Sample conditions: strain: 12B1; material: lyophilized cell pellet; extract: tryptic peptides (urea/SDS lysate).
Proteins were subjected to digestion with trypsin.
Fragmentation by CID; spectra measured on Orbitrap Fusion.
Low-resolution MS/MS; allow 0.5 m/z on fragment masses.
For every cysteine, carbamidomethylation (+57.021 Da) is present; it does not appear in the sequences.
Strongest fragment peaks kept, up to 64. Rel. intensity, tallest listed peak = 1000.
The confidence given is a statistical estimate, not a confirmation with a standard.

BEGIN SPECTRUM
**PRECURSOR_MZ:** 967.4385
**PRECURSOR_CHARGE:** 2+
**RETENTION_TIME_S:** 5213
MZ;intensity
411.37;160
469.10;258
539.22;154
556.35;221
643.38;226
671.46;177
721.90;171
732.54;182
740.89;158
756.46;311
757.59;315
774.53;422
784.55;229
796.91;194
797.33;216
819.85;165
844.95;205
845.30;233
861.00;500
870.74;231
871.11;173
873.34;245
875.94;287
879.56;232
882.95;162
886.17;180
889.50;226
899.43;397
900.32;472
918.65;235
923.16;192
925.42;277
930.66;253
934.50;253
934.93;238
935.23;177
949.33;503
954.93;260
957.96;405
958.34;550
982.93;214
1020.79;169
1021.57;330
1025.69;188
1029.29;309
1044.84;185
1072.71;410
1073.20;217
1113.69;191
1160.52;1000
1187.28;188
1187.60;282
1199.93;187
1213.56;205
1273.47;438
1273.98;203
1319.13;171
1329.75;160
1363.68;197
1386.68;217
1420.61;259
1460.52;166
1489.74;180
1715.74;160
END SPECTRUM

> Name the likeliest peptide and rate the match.
  VLEATFICTDNSNFM[Oxidation]R (confident, 99%)

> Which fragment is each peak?
1160.52 -> y9; 958.34 -> precursor-H2O++; 1273.47 -> y10; 774.53 -> b7; 899.43 -> y7; 756.46 -> b7-H2O; 1420.61 -> y11; 934.50 -> b8; 643.38 -> b6-H2O; 796.91 -> y13++

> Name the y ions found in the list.
y7, y9, y10, y11 and y13.

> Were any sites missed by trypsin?
The peptide contains none.